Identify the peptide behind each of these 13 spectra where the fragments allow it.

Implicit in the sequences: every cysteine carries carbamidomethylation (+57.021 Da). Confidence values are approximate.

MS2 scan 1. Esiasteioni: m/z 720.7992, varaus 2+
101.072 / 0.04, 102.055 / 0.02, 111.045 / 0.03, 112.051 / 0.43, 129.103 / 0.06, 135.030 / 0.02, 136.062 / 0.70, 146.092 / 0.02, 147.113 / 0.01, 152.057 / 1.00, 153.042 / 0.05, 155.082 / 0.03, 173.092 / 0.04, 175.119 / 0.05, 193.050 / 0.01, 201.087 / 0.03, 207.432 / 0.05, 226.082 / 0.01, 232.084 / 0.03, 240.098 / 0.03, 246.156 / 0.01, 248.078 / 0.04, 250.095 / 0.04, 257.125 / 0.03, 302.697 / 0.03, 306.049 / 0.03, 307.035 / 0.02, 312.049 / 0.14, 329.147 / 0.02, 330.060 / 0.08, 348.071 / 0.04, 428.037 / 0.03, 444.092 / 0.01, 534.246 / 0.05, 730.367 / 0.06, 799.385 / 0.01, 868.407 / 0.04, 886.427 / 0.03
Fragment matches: 175.119 [y1], 246.156 [y2], 534.246 [y4], 730.367 [y6], 201.087 [b2], 329.147 [b3], 799.385 [y7-H3PO4], 886.427 [y8-H3PO4], 173.092 [a2], 101.072 [immonium Q], 102.055 [immonium E]
Best match: AEQQSS(+79.97)PVCQAR (prob. 0.70); AEQQS(+79.97)SPVCQAR (prob. 0.20)
Positional isomers that this scan does not fully resolve.
Taxon: Neurospora crassa

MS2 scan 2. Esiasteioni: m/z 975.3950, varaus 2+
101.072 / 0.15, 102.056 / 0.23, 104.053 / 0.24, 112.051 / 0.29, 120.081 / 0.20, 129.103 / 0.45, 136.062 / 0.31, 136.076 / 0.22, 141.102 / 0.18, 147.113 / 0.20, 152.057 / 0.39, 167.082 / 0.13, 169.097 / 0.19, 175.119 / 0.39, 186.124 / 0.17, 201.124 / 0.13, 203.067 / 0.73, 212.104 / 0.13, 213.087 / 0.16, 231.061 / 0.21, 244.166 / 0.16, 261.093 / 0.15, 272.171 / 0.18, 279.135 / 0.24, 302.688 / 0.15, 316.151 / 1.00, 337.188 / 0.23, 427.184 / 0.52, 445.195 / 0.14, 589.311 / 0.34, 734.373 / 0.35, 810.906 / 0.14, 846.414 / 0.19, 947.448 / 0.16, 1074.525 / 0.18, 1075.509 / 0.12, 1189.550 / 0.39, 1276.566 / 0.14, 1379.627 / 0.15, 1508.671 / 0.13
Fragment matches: 589.311 [b5], 846.414 [b7], 1074.525 [b9], 1189.550 [b10], 203.067 [y2-H3PO4], 316.151 [y3-H3PO4], 445.195 [y4-H3PO4], 101.072 [immonium Q], 102.056 [immonium E], 104.053 [immonium M], 120.081 [immonium F]
Best match: LFRGDQEEVDSMELS(+79.97)D (prob. 0.99)
Precursor mass error: -0.4 ppm; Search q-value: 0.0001; Taxon: Neurospora crassa; Residues whose order the peaks leave open: L1-D5, Q6-E7, E8-V9, S11-D16

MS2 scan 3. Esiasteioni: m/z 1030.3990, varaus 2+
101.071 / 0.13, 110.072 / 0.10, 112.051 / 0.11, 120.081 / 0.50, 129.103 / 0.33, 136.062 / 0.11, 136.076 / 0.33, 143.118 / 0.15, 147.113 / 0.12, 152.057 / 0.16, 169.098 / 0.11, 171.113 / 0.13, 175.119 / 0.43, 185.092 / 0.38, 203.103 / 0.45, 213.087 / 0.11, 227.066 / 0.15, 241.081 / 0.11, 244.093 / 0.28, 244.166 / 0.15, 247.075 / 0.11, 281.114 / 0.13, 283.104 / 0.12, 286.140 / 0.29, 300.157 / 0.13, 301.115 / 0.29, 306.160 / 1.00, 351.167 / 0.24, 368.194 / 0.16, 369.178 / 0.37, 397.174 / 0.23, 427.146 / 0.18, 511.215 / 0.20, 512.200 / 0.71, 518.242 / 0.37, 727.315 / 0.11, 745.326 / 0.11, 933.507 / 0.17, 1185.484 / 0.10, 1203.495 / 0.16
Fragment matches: 175.119 [y1], 306.160 [y2], 518.242 [y4], 244.093 [b2], 301.115 [b3], 745.326 [y7-H3PO4], 1203.495 [y11-H3PO4], 227.066 [b2-NH3], 283.104 [b3-H2O], 397.174 [b4-NH3], 511.215 [b5-H2O], 512.200 [b5-NH3], 101.071 [a1], 143.118 [internal GI-CO], 171.113 [internal GI], 185.092 [internal PD-CO], 213.087 [internal PD], 247.075 [internal DM], 286.140 [internal DGI]
Best match: QDGIDMVLDDDASS(+79.97)PDMR (prob. 0.75); QDGIDMVLDDDAS(+79.97)SPDMR (prob. 0.15)
Positional isomers that this scan does not fully resolve.
Taxon: Neurospora crassa

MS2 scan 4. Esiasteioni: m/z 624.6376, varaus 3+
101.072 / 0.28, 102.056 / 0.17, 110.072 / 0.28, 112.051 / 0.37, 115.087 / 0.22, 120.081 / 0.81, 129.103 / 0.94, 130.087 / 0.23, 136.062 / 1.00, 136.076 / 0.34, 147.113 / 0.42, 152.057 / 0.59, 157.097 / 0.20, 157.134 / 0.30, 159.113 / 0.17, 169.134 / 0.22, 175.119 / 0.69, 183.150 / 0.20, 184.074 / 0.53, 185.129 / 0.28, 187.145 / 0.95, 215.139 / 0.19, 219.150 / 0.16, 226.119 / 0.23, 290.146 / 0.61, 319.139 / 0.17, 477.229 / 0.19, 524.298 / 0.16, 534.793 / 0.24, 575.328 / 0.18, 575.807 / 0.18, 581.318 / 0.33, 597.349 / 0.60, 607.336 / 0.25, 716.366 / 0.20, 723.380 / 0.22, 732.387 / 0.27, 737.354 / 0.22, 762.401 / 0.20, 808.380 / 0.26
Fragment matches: 147.113 [y1], 737.354 [y8], 808.380 [y9], 129.103 [y1-H2O], 130.087 [y1-NH3]
Best match: RKSNGVGVS(+79.97)VASSNGASSK (prob. 0.45); RKS(+79.97)NGVGVSVASSNGASSK (prob. 0.15)
Positional isomers that this scan does not fully resolve.

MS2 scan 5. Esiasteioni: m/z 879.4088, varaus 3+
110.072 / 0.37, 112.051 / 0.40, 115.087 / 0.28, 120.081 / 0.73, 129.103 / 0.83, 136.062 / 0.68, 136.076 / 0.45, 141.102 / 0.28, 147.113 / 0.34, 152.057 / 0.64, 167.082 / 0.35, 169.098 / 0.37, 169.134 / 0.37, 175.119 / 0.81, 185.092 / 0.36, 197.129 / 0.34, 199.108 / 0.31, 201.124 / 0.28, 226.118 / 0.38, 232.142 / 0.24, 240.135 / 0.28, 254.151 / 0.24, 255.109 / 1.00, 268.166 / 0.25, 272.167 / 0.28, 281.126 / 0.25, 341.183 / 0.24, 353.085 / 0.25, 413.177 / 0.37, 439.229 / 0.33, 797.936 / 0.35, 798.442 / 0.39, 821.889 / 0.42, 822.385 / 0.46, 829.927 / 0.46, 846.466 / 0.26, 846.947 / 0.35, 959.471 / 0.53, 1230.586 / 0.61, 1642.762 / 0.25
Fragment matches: 175.119 [y1], 959.471 [y8], 1230.586 [y11], 1642.762 [y15], 821.889 [y15 2+], 822.385 [y23 3+], 353.085 [b3], 255.109 [b3-H3PO4], 439.229 [b5-H3PO4], 413.177 [internal PSNN], 110.072 [immonium H], 120.081 [immonium F]
Best match: GNT(+79.97)LASIASVPSNNPSSPTQSHFSR (prob. 0.80); GNTLAS(+79.97)IASVPSNNPSSPTQSHFSR (prob. 0.05)
Positional isomers that this scan does not fully resolve.
Taxon: Neurospora crassa

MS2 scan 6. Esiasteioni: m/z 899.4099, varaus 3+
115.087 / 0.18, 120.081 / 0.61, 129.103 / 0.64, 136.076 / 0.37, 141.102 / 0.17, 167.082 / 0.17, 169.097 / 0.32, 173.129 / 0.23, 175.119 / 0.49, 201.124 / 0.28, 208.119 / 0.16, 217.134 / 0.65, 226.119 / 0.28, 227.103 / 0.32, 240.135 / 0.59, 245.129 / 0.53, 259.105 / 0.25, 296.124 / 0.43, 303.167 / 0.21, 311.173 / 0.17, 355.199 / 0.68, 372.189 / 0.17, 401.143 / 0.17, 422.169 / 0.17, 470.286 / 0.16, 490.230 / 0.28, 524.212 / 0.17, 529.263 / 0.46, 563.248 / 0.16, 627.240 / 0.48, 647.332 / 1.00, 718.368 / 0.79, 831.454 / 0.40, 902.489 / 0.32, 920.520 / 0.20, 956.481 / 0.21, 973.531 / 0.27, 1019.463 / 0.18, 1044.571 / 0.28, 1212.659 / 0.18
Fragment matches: 175.119 [y1], 647.332 [y6], 718.368 [y7], 831.454 [y8], 902.489 [y9], 973.531 [y10], 1044.571 [y11], 1212.659 [y13], 169.097 [b2-H3PO4], 240.135 [internal PAA], 311.173 [internal PAAA]
Best match: S(+79.97)VPSEPST(+79.97)PVAASNPAAAAIAGVMANR (prob. 0.20); S(+79.97)VPSEPS(+79.97)TPVAASNPAAAAIAGVMANR (prob. 0.15); S(+79.97)VPSEPSTPVAAS(+79.97)NPAAAAIAGVMANR (prob. 0.15); S(+79.97)VPS(+79.97)EPSTPVAASNPAAAAIAGVMANR (prob. 0.10)
Positional isomers that this scan does not fully resolve.

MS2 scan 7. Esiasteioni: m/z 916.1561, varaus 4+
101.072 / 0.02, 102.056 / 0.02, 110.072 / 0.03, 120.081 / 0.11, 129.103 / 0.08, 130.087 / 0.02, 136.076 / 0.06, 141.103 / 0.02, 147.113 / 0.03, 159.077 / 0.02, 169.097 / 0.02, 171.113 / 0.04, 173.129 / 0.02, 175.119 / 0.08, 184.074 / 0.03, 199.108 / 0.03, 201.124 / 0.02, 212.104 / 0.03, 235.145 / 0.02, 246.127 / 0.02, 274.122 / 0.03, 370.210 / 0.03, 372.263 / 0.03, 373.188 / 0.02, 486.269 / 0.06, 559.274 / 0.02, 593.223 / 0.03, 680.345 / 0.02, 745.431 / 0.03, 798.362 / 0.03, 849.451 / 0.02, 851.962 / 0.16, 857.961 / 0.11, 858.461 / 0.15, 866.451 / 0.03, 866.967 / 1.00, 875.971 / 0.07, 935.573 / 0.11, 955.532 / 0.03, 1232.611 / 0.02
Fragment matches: 147.113 [y1], 372.263 [y3], 559.274 [b5], 129.103 [y1-H2O], 130.087 [y1-NH3], 486.269 [y9-H3PO4 2+], 102.056 [immonium E]
Best match: KATEEPAESAETVDTMDTTADADAAAAS(+79.97)SDEKPKK (prob. 0.20); KATEEPAESAETVDTMDTTADADAAAASS(+79.97)DEKPKK (prob. 0.15); KATEEPAES(+79.97)AETVDTMDTTADADAAAASSDEKPKK (prob. 0.05)
Positional isomers that this scan does not fully resolve.

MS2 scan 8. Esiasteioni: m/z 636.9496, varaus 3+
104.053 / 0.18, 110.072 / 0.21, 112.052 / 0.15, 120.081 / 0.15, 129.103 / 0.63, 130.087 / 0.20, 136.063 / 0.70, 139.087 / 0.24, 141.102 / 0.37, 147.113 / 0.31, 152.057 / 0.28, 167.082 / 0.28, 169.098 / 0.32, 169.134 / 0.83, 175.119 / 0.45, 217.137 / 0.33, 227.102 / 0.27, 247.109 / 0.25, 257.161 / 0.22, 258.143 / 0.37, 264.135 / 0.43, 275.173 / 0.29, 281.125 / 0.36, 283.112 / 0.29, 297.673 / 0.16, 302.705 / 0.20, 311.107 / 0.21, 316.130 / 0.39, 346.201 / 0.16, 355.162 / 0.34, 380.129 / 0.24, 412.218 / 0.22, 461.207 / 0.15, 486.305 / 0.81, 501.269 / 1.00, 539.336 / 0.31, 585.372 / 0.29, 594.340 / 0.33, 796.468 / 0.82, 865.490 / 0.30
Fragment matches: 147.113 [y1], 275.173 [y2], 501.269 [y4], 169.098 [b2], 129.103 [y1-H2O], 130.087 [y1-NH3], 257.161 [y2-H2O], 258.143 [y2-NH3], 594.340 [b6-H3PO4], 297.673 [b6-H3PO4 2+], 346.201 [b7-H3PO4 2+], 141.102 [a2], 355.162 [internal PEQ], 104.053 [immonium M]
Best match: PATRVS(+79.97)PCVNMDPEQK (prob. 0.85); PAT(+79.97)RVSPCVNMDPEQK (prob. 0.05)
Positional isomers that this scan does not fully resolve.
Precursor mass error: -0.1 ppm; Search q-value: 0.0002; Taxon: Neurospora crassa; Residues whose order the peaks leave open: P1-A2, T3-D12, P13-E14

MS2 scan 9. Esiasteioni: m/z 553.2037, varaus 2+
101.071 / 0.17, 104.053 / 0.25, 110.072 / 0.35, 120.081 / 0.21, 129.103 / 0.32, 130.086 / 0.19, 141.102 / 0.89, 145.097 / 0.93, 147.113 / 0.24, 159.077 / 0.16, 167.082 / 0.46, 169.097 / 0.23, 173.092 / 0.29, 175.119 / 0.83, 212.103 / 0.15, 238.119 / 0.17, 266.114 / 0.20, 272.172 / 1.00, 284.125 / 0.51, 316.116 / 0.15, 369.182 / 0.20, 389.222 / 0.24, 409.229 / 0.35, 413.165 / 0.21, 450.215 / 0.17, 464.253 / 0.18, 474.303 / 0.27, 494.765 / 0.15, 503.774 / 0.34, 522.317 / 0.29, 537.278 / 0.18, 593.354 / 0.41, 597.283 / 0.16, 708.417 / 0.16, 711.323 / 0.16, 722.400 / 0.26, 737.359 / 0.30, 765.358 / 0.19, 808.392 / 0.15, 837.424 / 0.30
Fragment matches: 147.113 [y1], 173.092 [b2], 129.103 [y1-H2O], 130.086 [y1-NH3], 464.253 [y4-H3PO4], 145.097 [a2], 120.081 [immonium F]
Best match: TAS(+79.97)GFS(+79.97)FTK (prob. 0.60); TAS(+79.97)GFSFT(+79.97)K (prob. 0.20)
Positional isomers that this scan does not fully resolve.

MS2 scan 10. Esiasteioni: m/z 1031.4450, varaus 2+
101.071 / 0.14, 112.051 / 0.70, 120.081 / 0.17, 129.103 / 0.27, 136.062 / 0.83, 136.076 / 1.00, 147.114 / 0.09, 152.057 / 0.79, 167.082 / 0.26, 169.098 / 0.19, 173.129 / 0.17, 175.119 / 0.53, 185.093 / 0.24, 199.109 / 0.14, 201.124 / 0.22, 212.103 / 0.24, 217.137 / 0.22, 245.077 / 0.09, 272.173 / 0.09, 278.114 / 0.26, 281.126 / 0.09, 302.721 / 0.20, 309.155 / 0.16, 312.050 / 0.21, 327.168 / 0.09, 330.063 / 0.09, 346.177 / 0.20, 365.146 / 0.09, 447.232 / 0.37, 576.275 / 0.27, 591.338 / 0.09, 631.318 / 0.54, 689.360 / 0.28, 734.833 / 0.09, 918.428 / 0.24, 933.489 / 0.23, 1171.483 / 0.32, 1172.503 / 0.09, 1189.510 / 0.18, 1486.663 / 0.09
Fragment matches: 175.119 [y1], 447.232 [y4], 576.275 [y5], 689.360 [y6], 918.428 [y8], 201.124 [b2], 1189.510 [y11-H3PO4], 346.177 [b3-H2O], 173.129 [a2], 365.146 [internal SYN], 136.076 [immonium Y]
Best match: LSYNPSLS(+79.97)SDNDIEGNTR (prob. 0.55); LSYNPSLSS(+79.97)DNDIEGNTR (prob. 0.35)
Positional isomers that this scan does not fully resolve.
Taxon: Neurospora crassa

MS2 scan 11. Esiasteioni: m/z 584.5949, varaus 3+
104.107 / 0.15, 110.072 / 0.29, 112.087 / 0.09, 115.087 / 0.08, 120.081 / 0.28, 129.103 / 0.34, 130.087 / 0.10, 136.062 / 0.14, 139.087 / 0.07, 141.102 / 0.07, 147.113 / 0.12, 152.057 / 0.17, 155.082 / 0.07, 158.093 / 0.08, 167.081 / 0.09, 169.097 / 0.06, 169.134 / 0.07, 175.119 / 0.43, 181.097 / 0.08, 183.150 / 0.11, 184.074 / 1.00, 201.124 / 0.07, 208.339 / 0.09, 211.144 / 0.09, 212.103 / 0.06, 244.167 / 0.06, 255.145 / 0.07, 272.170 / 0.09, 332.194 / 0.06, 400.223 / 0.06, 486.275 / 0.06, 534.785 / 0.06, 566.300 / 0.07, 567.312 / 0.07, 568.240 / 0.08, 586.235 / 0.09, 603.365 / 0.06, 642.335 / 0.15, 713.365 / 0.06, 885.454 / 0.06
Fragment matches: 175.119 [y1], 642.335 [y6], 713.365 [y7], 158.093 [y1-NH3], 110.072 [immonium H], 112.087 [immonium R-NH3], 120.081 [immonium F]
Best match: QPS(+79.97)FFGGHTAPNAANR (prob. 0.30); QPSFFGGHT(+79.97)APNAANR (prob. 0.30)
Positional isomers that this scan does not fully resolve.

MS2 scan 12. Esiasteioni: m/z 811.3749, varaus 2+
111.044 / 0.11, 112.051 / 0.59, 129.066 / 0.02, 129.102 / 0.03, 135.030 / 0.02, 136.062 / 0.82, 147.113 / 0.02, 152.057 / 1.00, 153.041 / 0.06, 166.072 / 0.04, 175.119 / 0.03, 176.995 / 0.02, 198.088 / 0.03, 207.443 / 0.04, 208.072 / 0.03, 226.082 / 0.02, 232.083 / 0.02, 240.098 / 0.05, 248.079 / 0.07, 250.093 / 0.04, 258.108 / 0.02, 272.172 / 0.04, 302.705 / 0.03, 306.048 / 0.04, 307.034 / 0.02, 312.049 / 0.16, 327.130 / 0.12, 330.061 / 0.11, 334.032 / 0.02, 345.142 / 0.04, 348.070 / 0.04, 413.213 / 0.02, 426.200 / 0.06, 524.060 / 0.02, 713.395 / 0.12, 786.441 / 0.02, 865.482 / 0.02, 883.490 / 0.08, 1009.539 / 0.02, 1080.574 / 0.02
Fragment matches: 147.113 [y1], 786.441 [y7], 883.490 [y8], 258.108 [b2], 345.142 [b3], 129.102 [y1-H2O], 865.482 [y8-H2O], 1009.539 [y10-H3PO4], 1080.574 [y11-H3PO4], 240.098 [b2-H2O], 327.130 [b3-H2O], 426.200 [b4-H2O]
Best match: (+42.01)-SQSVAGS(+79.97)PPPTKSEK (prob. 0.90)
Precursor mass error: -2.7 ppm; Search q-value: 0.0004; Taxon: Neurospora crassa; Residues whose order the peaks leave open: S1-Q2, V4-S7, P9-E14

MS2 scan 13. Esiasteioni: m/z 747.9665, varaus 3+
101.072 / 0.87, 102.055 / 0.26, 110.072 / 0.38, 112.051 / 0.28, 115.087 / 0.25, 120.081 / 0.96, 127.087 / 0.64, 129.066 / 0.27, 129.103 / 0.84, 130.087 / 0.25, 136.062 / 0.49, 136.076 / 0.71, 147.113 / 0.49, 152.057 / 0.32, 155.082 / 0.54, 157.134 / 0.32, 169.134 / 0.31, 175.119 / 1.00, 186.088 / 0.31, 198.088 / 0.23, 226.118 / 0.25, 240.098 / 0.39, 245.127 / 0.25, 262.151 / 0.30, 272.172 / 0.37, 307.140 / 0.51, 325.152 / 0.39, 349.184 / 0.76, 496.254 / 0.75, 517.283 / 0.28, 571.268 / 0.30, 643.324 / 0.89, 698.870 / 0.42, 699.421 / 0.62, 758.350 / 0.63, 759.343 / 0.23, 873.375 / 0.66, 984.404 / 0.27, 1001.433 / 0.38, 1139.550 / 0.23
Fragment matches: 175.119 [y1], 262.151 [y2], 349.184 [y3], 496.254 [y4], 643.324 [y5], 758.350 [y6], 873.375 [y7], 1001.433 [y8], 155.082 [b2], 245.127 [y2-NH3], 984.404 [y8-NH3], 325.152 [b4-H3PO4], 127.087 [a2], 186.088 [internal QG], 101.072 [immonium Q], 120.081 [immonium F]
Best match: GPST(+79.97)PLS(+79.97)QQGQQDDFFSSR (prob. 0.60); GPS(+79.97)TPLS(+79.97)QQGQQDDFFSSR (prob. 0.35)
Positional isomers that this scan does not fully resolve.
Taxon: Neurospora crassa

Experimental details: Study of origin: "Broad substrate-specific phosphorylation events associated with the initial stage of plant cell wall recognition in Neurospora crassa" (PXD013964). In terms of species, the sample is from Neurospora crassa. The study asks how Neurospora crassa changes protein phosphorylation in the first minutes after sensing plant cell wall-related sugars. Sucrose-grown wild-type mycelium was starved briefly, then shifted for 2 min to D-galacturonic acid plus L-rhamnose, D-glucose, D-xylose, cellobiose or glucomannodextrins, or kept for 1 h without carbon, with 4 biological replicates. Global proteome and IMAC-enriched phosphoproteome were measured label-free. The proteins were cleaved with trypsin. The experiment used Q Exactive as its mass spectrometer.